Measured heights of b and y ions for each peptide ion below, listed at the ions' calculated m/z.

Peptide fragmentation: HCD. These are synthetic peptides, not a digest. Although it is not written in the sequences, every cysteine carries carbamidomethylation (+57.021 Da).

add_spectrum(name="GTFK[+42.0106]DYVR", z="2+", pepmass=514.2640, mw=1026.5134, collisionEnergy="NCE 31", peaks=[(159.08, 110, "b2"), (175.12, 210, "y1"), (274.19, 100, "y2"), (361.70, 90, "y5^2"), (435.23, 420, "y6^2"), (437.25, 310, "y3"), (476.25, 10, "b4"), (485.75, 30, "y7^2"), (552.28, 1000, "y4"), (722.38, 990, "y5"), (869.45, 590, "y6")])

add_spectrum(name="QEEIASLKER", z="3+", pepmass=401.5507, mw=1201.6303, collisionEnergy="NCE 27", peaks=[(175.12, 110, "y1"), (216.63, 40, "y3^2"), (258.11, 20, "b2"), (273.17, 120, "y4^2"), (304.16, 180, "y2"), (316.69, 450, "y5^2"), (352.21, 1000, "y6^2"), (387.15, 10, "b3"), (408.75, 390, "y7^2"), (432.26, 430, "y3"), (473.27, 290, "y8^2"), (514.77, 10, "b9^2"), (537.79, 60, "y9^2"), (545.34, 190, "y4"), (632.37, 300, "y5"), (703.41, 270, "y6"), (816.49, 20, "y7")])

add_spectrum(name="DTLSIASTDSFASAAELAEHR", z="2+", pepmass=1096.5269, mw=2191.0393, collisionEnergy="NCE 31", peaks=[(175.12, 1000, "y1"), (217.08, 247, "b2"), (330.17, 258, "b3"), (417.20, 688, "b4"), (441.22, 183, "y3"), (512.26, 871, "y4"), (601.32, 183, "b6"), (625.34, 183, "y5"), (754.38, 183, "y6"), (796.37, 172, "y15^2"), (825.42, 441, "y7"), (896.46, 301, "y8"), (983.49, 828, "y9"), (991.46, 161, "b10"), (1054.53, 774, "y10"), (1201.60, 484, "y11"), (1288.63, 774, "y12"), (1403.66, 344, "y13"), (1504.70, 441, "y14"), (1591.73, 699, "y15"), (1662.77, 817, "y16")])

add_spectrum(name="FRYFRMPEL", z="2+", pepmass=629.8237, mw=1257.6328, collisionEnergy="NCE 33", peaks=[(132.10, 210, "y1"), (304.18, 240, "b2"), (358.20, 440, "y3"), (385.71, 590, "b5^2"), (451.23, 150, "b6^2"), (467.24, 80, "b3"), (489.24, 110, "y4"), (499.76, 90, "b7^2"), (564.28, 440, "b8^2"), (614.31, 80, "b4"), (645.34, 110, "y5"), (792.41, 240, "y6"), (955.47, 1000, "y7")])

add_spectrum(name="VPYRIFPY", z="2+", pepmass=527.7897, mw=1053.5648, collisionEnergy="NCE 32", peaks=[(197.13, 50, "b2"), (279.13, 1000, "y2"), (315.19, 20, "b5^2"), (388.73, 40, "b6^2"), (426.20, 60, "y3"), (478.26, 420, "y7^2"), (516.29, 110, "b4"), (629.38, 110, "b5"), (695.39, 100, "y5"), (776.45, 440, "b6"), (858.45, 460, "y6"), (955.50, 720, "y7")])

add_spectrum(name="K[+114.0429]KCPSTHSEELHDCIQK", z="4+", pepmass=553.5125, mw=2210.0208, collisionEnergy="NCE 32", peaks=[(147.11, 540, "y1"), (275.17, 180, "y2"), (358.18, 80, "b5^2"), (371.24, 250, "b2"), (388.26, 70, "y3"), (400.69, 460, "y6^2"), (457.23, 630, "y7^2"), (465.88, 380, "y11^3"), (477.23, 260, "b7^2"), (499.56, 90, "y12^3"), (516.91, 110, "b12^3"), (520.75, 240, "b8^2"), (521.75, 90, "y8^2"), (531.27, 340, "b3"), (548.29, 350, "y4"), (555.25, 400, "b13^3"), (560.93, 310, "y14^3"), (585.27, 130, "b9^2"), (586.27, 120, "y9^2"), (608.60, 1000, "b14^3"), (614.27, 290, "y15^3"), (629.79, 630, "y10^2"), (646.29, 240, "b15^3"), (649.79, 840, "b10^2"), (656.97, 120, "y16^3"), (663.31, 680, "y5"), (688.98, 230, "b16^3"), (698.32, 540, "y11^2"), (706.34, 360, "b11^2"), (715.36, 90, "b5"), (748.84, 240, "y12^2"), (774.86, 90, "b12^2"), (792.36, 100, "y13^2"), (800.37, 300, "y6"), (816.40, 170, "b6"), (832.38, 140, "b13^2"), (840.89, 250, "y14^2"), (912.39, 180, "b14^2"), (920.90, 90, "y15^2"), (968.94, 90, "b15^2")])